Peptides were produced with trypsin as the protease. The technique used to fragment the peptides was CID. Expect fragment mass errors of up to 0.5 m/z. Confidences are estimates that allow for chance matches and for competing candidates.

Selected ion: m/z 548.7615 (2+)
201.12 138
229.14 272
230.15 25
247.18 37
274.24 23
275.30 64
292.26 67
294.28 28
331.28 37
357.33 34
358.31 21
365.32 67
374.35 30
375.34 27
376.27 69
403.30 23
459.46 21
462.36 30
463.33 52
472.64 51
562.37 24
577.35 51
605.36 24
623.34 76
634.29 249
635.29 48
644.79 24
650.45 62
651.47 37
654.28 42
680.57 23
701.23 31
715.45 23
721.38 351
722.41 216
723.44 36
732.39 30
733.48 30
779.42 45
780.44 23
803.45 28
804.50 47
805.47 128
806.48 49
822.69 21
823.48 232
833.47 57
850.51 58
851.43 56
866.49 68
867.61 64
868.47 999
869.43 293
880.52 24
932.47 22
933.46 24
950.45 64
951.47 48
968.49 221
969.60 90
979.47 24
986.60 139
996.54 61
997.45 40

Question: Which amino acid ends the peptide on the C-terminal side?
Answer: That is lysine (K).

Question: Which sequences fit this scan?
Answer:
- VEFSGSDEVK [99%]

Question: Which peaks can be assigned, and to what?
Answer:
  577.35 y5
  634.29 y6
  721.38 y7
  868.47 y8
  229.14 b2
  376.27 b3
  463.33 b4
  950.45 b9
  357.33 y3-H2O
  850.51 y8-H2O
  979.47 y9-H2O
  833.47 b8-H2O
  932.47 b9-H2O
  201.12 a2
  823.48 a8
  635.29 y6 iso1
  869.43 y8 iso1
  951.47 b9 iso1

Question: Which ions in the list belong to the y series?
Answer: y5, y6, y7 and y8.

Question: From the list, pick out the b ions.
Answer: b2, b3, b4 and b9.